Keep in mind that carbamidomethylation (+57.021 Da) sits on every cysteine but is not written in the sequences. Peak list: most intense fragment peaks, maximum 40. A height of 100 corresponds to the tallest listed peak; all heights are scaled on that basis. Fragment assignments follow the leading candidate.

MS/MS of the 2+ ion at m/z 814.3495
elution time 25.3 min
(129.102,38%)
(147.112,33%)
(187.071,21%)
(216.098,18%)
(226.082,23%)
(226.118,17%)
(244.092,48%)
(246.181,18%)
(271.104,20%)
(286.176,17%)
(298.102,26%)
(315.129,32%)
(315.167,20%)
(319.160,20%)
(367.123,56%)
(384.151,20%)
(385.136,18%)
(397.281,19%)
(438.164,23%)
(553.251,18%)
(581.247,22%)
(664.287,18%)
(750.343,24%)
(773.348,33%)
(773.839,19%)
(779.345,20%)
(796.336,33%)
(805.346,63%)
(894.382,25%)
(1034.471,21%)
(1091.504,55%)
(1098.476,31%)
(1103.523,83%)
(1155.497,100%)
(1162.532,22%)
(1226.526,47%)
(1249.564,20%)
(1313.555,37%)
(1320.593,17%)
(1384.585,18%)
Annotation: 147.112 (y1 +K), 246.181 (y2 +V), 779.345 (y6), 894.382 (y7 +D), 1098.476 (y9 +GF), 1155.497 (y10 +G), 1226.526 (y11 +A), 1313.555 (y12 +S), 1384.585 (y13 +A), 244.092 (b2 +QD), 315.129 (b3 +A), 129.102 (y1-H2O), 1034.471 (y9-CH4SO), 1091.504 (y10-CH4SO), 1162.532 (y11-CH4SO), 1249.564 (y12-CH4SO), 1320.593 (y13-CH4SO), 226.082 (b2-H2O), 298.102 (b3-NH3), 384.151 (b4-H2O), 385.136 (b4-NH3), 216.098 (a2), 805.346 (prec-H2O^2+), 187.071 (internal-DA)
Call: QDASAGGFDEM(ox)QEVK, confident, 99%
Modified residues: oxidation on M11
Molecular formula: C66H102N18O28S
Calculated mass: 1626.6832 Da
Share of listed intensity explained: 64%
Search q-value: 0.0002
Organism: Stylophora pistillata
Order taken from the database: Q1-D2, G7-F8, E10-E13

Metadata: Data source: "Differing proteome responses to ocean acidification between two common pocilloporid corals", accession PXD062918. The sample is from Stylophora pistillata. Sample conditions: material: whole body tissue; treatment: seawater pCO2 ~480 ppm (control); time: 62 days; medium: seawater at 28 C; method: Q Exactive HF, label-free. Digestion protease: trypsin. The data were collected using HCD fragmentation.